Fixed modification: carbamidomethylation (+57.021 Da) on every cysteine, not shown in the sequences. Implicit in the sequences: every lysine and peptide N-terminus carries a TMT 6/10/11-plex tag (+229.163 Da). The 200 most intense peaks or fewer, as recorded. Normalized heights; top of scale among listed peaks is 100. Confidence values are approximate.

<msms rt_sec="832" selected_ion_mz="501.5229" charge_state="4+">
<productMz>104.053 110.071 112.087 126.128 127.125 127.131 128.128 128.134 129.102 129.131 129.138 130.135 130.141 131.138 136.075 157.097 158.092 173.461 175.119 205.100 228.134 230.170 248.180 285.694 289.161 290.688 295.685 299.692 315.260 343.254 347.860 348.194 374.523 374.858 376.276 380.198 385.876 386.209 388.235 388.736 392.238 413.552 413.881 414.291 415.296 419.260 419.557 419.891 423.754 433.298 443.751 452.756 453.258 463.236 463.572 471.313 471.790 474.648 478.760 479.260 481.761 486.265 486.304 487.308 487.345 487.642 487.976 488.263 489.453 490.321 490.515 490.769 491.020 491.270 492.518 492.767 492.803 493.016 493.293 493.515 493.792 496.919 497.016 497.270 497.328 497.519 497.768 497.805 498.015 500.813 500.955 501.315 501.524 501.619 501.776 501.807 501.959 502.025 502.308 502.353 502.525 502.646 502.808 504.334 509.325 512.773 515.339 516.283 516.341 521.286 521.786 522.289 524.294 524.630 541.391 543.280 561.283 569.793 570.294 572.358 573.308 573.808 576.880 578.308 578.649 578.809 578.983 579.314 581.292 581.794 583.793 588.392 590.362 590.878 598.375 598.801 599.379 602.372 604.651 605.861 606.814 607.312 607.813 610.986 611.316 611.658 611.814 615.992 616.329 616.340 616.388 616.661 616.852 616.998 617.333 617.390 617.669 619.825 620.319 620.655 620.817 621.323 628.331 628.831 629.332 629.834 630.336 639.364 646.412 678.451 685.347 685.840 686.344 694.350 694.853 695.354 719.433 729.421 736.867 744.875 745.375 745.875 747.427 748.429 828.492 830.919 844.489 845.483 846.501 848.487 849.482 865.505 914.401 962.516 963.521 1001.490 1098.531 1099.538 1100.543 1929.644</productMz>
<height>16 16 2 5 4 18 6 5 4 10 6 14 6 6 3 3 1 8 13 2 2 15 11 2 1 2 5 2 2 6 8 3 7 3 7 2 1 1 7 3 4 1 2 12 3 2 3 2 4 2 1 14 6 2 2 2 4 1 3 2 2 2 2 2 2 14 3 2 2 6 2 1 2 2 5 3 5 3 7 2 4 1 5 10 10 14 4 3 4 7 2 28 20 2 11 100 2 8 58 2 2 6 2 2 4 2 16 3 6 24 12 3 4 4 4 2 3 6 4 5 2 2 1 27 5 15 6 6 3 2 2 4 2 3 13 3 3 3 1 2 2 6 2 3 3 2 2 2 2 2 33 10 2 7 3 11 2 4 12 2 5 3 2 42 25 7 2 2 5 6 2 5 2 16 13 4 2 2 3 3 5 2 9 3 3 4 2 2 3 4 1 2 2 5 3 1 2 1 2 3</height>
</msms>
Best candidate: LATTMTNHEKNER - firm, 99%
Modifications: only the fixed ones
Molecular formula: C78[13C]8H145N23[15N]2O27S
Matched intensity: 54%
Backbone bonds with an ion: 10 of 12
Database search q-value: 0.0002
Protein match: Broad substrate specificity ATP-binding cassette transporter ABCG2 (ABCG2, Q9UNQ0)
Order not shown by the fragments: K10-E12
Identified fragments:
y1 +R 175.119
y4 2+ +KNE 388.235
y5 2+ +E 452.756
y6 2+ +H 521.286
y6 3+ 347.860
y7 2+ +N 578.308
y7 3+ 385.876
y8 2+ +T 628.831
y8 3+ 419.557
y9 2+ +M 694.350
y9 3+ 463.236
y10 2+ +T 744.875
y10 3+ 496.919
y12 2+ +AT 830.919
b1 +L 343.254
b2 +A 414.291
b3 +T 515.339
b4 +T 616.388
b5 +M 747.427
b7 +TN 962.516
y1-NH3 158.092
y5-H2O 2+ 443.751
y6-NH3 2+ 512.773
y7-NH3 2+ 569.793
y8-H2O 2+ 619.825
y8-NH3 2+ 620.319
y9-H2O 2+ 685.347
y9-NH3 2+ 685.840
b3-H2O 497.328
b4-H2O 598.375
b5-H2O 729.421
a1 315.260
a3 487.345
a4 588.392
a5 719.433
p-NH3 4+ 497.270
p 4+ 501.524
int. EK 487.308
M immonium 104.053
H immonium 110.071
R-NH3 immonium 112.087
whole tag 230.170
tag reporter 126.128
tag reporter 127.125
tag reporter 127.131
tag reporter 128.128
tag reporter 128.134
tag reporter 129.131
tag reporter 129.138
tag reporter 130.135
tag reporter 130.141
tag reporter 131.138
y6 3+ isotope 348.194
y7 3+ isotope 386.209
y4 2+ isotope 388.736
b2 isotope 415.296
y8 3+ isotope 419.891
y5 2+ isotope 453.258
y9 3+ isotope 463.572
p-NH3 4+ isotope 497.519
p-NH3 4+ 2nd isotope 497.768
p-NH3 4+ 3rd isotope 498.015
p 4+ isotope 501.776
p 4+ 2nd isotope 502.025
b3 isotope 516.341
y6 2+ isotope 521.786
y6 2+ 2nd isotope 522.289
y7-NH3 2+ isotope 570.294
y7 2+ isotope 578.809
y7 2+ 2nd isotope 579.314
b4-H2O isotope 599.379
y8-NH3 2+ isotope 620.817
y8-NH3 2+ 2nd isotope 621.323
y8 2+ isotope 629.332
y8 2+ 2nd isotope 629.834
y8 2+ 3rd isotope 630.336
y9-NH3 2+ isotope 686.344
y9 2+ isotope 694.853
y9 2+ 2nd isotope 695.354
y10 2+ isotope 745.375
y10 2+ 2nd isotope 745.875
b5 isotope 748.429
b7 isotope 963.521

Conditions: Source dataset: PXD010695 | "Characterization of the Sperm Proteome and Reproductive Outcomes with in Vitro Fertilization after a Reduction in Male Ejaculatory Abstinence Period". This sample is of Homo sapiens origin. Experimental condition: material: sperm from semen; clinical group: normal. The proteins were cleaved with trypsin. Acquisition: HCD on Orbitrap Fusion.